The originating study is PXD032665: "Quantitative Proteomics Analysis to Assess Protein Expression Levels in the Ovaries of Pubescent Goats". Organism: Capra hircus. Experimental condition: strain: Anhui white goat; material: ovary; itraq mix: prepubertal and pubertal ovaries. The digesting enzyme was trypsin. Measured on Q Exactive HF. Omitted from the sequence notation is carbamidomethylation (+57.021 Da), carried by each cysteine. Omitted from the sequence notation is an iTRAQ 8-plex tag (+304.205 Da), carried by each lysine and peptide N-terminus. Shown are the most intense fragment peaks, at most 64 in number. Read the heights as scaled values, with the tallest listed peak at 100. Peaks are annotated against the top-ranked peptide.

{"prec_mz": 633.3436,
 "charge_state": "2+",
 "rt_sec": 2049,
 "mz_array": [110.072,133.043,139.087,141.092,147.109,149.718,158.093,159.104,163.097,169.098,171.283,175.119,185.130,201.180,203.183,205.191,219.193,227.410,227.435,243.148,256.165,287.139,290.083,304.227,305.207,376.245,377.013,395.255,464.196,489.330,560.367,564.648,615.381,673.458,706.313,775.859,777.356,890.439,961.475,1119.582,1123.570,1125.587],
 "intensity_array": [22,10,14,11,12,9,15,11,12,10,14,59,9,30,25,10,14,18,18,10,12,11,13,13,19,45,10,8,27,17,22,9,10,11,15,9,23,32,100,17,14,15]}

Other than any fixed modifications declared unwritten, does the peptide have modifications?
No.

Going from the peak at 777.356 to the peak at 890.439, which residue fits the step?
Difference 113.083, in line with leucine or isoleucine (L/I) (residue mass 113.084).

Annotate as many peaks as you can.
175.119 y1
464.196 y3
706.313 y5
777.356 y6
890.439 y7
376.245 b1
489.330 b2
560.367 b3
673.458 b4
158.093 y1-NH3
287.139 y2-NH3
133.043 imm. C(cam)

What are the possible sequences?
ALALECER
Posterior probability: 99%

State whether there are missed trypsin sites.
Missed cleavages: none.

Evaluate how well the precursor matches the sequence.
The theoretical m/z is 633.3449, which gives an error of -2.0 ppm.

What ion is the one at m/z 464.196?
Identity of m/z 464.196: y3 - the last 3 residues (CER), charge 1+.